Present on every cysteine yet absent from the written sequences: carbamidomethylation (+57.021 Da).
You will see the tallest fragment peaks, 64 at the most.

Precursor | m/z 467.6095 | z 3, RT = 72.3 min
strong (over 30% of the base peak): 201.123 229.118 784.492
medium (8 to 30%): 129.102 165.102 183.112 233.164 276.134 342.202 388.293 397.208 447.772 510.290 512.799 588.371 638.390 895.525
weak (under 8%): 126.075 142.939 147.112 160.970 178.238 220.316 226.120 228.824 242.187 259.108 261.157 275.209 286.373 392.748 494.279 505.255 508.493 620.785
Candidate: DLLFQPVAELKK - very strong
Mods: none | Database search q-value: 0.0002 | Precursor neutral mass: 1399.807 Da
Marked peaks: 129.10 y1-H2O; 147.11 y1; 201.12 a2; 226.12 internal QP; 229.12 b2; 233.16 internal LF-CO; 242.19 internal LK; 261.16 internal LF; 275.21 y2; 276.13 internal FQ; 342.20 b3; 388.29 y3; 392.75 y7++; 397.21 internal PVAE; 447.77 y8-H2O++; 510.29 internal PVAEL; 588.37 y5; 638.39 internal PVAELK; 784.49 y7; 895.53 y8-NH3

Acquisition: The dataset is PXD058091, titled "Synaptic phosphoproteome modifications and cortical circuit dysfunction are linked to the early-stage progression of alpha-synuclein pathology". The analysed material came from Mus musculus. Proteolysis was carried out with trypsin. The peptide ions were fragmented by HCD; the mass spectrometer was Orbitrap Fusion Lumos.